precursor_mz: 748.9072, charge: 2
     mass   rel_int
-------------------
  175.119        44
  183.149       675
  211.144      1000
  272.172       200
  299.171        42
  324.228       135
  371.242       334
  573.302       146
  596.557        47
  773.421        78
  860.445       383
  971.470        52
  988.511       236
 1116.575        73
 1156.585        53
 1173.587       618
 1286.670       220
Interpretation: PLIGQQSTVSDVPR [confident, 99%]
Modified residues: none | Formula: C64H109N19O22 | Monoisotopic mass: 1495.7995 Da | Mass error: +0.3 ppm | Cleavages seen: 10 of 13 | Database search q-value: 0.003 | Measured neutral mass: 1495.800 Da | Order not shown by the fragments: P1-L2, T8-V9, S10-D11
Identified fragments:
175.119 → y1
183.149 → a2
211.144 → b2
272.172 → y2
299.171 → internal IGQ
324.228 → b3
371.242 → y3
573.302 → y5
773.421 → y7
860.445 → y8
971.470 → y9-NH3
988.511 → y9
1116.575 → y10
1173.587 → y11
1286.670 → y12

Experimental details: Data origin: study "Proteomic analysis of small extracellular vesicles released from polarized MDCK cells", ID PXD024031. The biological source of the sample is Canis lupus familiaris. Protease used: trypsin. Instrument used: Q Exactive.